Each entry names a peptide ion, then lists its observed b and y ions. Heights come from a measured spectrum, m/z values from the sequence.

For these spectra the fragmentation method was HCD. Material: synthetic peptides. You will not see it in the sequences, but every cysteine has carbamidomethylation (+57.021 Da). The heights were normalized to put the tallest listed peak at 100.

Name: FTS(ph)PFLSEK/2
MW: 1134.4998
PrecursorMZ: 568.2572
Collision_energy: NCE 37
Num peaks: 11
147.11 50 y1
249.12 22 b2
276.16 20 y2
360.70 30 y6^2+
363.19 92 y3
416.12 10 b3
476.27 77 y4
513.17 4 b4
623.34 58 y5
720.39 100 y6
887.39 6 y7

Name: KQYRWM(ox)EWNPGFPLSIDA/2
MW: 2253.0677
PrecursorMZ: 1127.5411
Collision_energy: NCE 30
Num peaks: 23
205.08 7 y2
257.16 1 b2
318.17 1 y3
405.20 5 y4
576.33 5 b4
615.33 100 y6
669.81 9 b9^2+
718.33 3 b10^2+
746.84 9 b11^2+
762.40 12 y7
820.38 44 b12^2+
868.90 11 b13^2+
909.44 5 b6
916.48 48 y9
925.45 20 b14^2+
968.96 15 b15^2+
1025.50 9 b16^2+
1030.52 4 y10
1038.48 12 b7
1083.02 8 b17^2+
1224.56 8 b8
1338.60 27 b9
1639.75 4 b12

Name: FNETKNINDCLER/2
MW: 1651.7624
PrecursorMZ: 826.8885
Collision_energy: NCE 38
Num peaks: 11
175.12 46 y1
262.12 60 b2
304.16 4 y2
391.16 17 b3
577.28 60 y4
692.30 17 y5
806.35 58 y6
919.43 54 y7
1033.47 100 y8
1161.57 31 y9
1262.62 22 y10

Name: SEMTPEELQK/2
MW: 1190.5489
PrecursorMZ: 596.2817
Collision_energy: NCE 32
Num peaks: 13
147.11 6 y1
217.08 76 b2
275.17 8 y2
348.12 12 b3
372.20 21 y6^2+
388.26 10 y3
422.72 2 y7^2+
449.17 8 b4
517.30 9 y4
646.34 5 y5
743.39 100 y6
844.44 31 y7
975.48 27 y8

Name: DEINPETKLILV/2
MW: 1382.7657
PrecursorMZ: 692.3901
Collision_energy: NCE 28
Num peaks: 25
118.09 9 y1
231.17 100 y2
245.08 93 b2
344.25 3 y3
358.16 37 b3
456.79 22 y8^2+
464.22 14 b8^2+
472.20 23 b4
513.81 11 y9^2+
520.77 26 b9^2+
570.36 2 y10^2+
577.31 13 b10^2+
585.43 3 y5
633.85 6 b11^2+
686.48 5 y6
698.30 3 b6
799.35 8 b7
815.52 3 y7
912.58 64 y8
927.44 15 b8
1026.62 18 y9
1040.53 63 b9
1139.70 2 y10
1153.61 83 b10
1266.69 5 b11

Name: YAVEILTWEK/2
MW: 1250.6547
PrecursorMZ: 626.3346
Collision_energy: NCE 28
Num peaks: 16
147.11 4 y1
235.11 100 b2
276.16 5 y2
334.18 17 b3
395.23 1 y6^2+
462.23 12 y3
463.22 13 b4
509.28 7 y8^2+
563.28 22 y4
576.30 5 b5
676.37 25 y5
689.39 1 b6
789.45 26 y6
918.49 36 y7
1017.56 36 y8
1088.60 11 y9

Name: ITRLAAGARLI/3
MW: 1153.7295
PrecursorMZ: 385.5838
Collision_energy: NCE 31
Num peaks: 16
132.10 4 y1
215.14 1 b2
371.24 7 b3
401.29 3 y3
455.78 3 b9^2+
470.81 12 y9^2+
472.32 4 y4
484.32 3 b4
512.32 2 b10^2+
521.33 100 y10^2+
529.35 27 y5
555.36 8 b5
600.38 15 y6
626.40 2 b6
671.42 4 y7
784.50 3 y8

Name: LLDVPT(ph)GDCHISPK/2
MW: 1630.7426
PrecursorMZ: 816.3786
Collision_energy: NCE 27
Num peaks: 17
147.11 3 y1
227.18 17 b2
244.17 13 y2
331.20 19 y3
342.20 100 b3
441.27 21 b4
444.28 2 y4
581.34 3 y5
596.25 49 y10^2+
645.78 15 y11^2+
703.29 10 y12^2+
741.37 9 y6
759.84 5 y13^2+
913.42 15 y8
1191.49 62 y10
1301.56 3 b11
1405.58 6 y12